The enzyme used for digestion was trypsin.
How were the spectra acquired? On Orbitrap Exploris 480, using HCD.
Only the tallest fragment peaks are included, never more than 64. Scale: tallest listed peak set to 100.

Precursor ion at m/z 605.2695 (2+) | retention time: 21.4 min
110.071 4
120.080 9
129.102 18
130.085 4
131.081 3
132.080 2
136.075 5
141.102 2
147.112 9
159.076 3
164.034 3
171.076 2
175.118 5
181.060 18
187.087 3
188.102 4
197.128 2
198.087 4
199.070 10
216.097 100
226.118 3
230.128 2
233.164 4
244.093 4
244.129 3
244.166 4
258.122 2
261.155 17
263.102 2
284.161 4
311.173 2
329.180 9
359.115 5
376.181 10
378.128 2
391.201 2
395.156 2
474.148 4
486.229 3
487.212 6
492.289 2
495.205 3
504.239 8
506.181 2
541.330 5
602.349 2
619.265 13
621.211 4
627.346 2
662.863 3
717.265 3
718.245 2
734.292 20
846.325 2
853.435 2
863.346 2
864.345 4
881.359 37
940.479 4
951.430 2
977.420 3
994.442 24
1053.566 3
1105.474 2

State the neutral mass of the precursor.
That works out to 1208.524 Da: (m/z − 1.00728) × 2.

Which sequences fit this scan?
SQIFDDQDNK 99%

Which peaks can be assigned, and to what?
216.097 [b2], 881.359 [y7], 994.442 [y8], 734.292 [y6], 129.102 [y1-18], 261.155 [y2], 619.265 [y5], 199.070 [b2-17], 376.181 [y3], 120.080 [Imm-F], 147.112 [y1], 329.180 [b3], 504.239 [y4], 487.212 [y4-17], 130.085 [y1-17], 474.148 [internal DDQD], 244.093 [internal DQ], 188.102 [a2], 198.087 [b2-18], 717.265 [y6-17], 244.129 [y2-17], 486.229 [y4-18], 977.420 [y8-17], 1105.474 [y9-17], 378.128 [internal FDD], 263.102 [internal FD], 863.346 [y7-18], 311.173 [b3-18]

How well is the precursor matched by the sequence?
Computed m/z 605.2727, giving -5.4 ppm error.